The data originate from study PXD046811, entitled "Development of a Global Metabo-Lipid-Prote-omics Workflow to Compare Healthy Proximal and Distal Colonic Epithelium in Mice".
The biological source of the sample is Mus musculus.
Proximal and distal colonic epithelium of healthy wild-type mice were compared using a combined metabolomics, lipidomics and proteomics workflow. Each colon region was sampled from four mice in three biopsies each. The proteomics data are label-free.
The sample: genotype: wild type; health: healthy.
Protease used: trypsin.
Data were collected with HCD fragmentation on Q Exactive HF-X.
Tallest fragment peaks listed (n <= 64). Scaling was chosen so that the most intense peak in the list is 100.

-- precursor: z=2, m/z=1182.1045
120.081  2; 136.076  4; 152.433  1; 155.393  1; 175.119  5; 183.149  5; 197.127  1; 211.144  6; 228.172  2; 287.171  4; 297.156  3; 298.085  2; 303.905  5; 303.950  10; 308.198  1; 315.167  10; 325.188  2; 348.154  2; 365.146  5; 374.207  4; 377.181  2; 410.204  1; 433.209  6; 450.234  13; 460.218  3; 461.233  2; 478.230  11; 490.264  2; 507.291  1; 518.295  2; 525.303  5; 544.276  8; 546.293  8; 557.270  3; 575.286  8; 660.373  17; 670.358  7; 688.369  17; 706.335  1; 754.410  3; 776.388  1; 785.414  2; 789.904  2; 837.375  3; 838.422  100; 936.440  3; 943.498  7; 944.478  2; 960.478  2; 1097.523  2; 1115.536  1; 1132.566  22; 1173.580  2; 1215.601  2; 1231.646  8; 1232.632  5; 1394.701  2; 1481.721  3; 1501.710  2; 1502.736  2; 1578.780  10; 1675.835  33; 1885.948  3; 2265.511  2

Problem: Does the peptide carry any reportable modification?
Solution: No.

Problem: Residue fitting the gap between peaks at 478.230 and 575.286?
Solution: The gap amounts to 97.056; the matching residue is proline (P) at residue mass 97.053.

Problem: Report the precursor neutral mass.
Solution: Take the m/z, subtract 1.00728, multiply what remains by 2, and you get 2362.194 Da.

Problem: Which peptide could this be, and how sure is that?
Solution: YSGGLPLPPSYVPVVMSELSDR
Reliability: very high, 99%

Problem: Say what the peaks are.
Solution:
- Y immonium, 136.076
- y1+, 175.119
- LP-CO internal, 183.149
- VP internal, 197.127
- LP internal, 211.144
- PLP internal, 308.198
- SGGL internal, 315.167
- GGLP internal, 325.188
- PSY internal, 348.154
- b4+, 365.146
- y3+, 377.181
- a5+, 450.234
- b5-H2O+, 460.218
- b5+, 478.230
- y4+, 490.264
- PPSYV internal, 544.276
- b6-H2O+, 557.270
- b6+, 575.286
- a7+, 660.373
- b7-H2O+, 670.358
- b7+, 688.369
- y6+, 706.335
- b8+, 785.414
- y14++, 789.904
- y7+, 837.375
- y15++, 838.422
- y8+, 936.440
- y17++, 943.498
- y10-NH3+, 1115.536
- b11+, 1132.566
- p-NH3++, 1173.580
- b12+, 1231.646
- y12+, 1394.701
- y13+, 1481.721
- y14+, 1578.780
- y15+, 1675.835
- y17+, 1885.948

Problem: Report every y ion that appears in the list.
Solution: y1, y3, y4, y6, y7, y8, y12, y13, y14, y15 and y17.

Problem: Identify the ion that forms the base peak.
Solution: m/z 838.422 is due to y15++, that is, the last 15 residues (PPSYVPVVMSELSDR), charge 2+.